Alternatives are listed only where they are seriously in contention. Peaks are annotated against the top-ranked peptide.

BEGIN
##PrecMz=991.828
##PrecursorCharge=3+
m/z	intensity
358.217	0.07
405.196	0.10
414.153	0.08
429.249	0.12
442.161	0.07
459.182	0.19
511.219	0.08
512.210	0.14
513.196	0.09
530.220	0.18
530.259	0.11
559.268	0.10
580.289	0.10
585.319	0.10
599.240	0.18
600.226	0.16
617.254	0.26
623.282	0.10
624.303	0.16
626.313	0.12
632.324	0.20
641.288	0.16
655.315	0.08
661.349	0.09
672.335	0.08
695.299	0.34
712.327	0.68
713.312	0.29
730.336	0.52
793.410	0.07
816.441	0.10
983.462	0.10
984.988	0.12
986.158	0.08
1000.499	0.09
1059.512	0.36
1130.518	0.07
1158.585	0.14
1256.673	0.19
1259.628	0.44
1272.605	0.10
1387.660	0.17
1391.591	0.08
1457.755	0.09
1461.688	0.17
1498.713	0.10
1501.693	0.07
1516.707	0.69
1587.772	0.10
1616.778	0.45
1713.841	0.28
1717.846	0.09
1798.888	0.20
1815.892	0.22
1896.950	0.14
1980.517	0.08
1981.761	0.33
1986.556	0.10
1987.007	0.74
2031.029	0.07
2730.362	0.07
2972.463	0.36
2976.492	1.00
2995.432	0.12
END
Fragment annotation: 661.349 y6; 1059.512 y9; 530.259 y9^2; 1158.585 y10; 1259.628 y11; 1457.755 y13; 358.217 b3; 429.249 b4; 672.335 b6; 1130.518 b10; 1387.660 b12; 1516.707 b13; 1815.892 b16; 655.315 b6-17; 712.327 b7-17; 1498.713 b13-18; 1798.888 b16-17; 1896.950 b17-18; 986.158 parent-17^3
Proposed peptide: MLLADQGQSWKEEVVTVET[-18.0106]WQEGSLK
How sure: less likely
Runners-up: MLLADQGQSWKEEVVTVE[-18.0106]TWQEGSLK (less likely); MLLADQGQSWKEEVVTVETWQEGS[-18.0106]LK (less likely)
Observed mass: 2972.462 Da

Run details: The sample derives from Homo sapiens. The study asks how hypoxia promotes glycolysis beyond HIF-1-driven transcription of glycolytic enzymes. Rate-limiting glycolytic enzymes were immunoprecipitated from Caco-2 intestinal epithelial cells kept in normoxia or hypoxia (1% O2), and their interactomes were analysed by mass spectrometry. Recorded for this sample: strain: Caco-2; material: cells. Digestion enzyme: trypsin. Source instrument: Q Exactive. Fragment peaks have been charge-reduced to 1+ wherever their charge could be determined.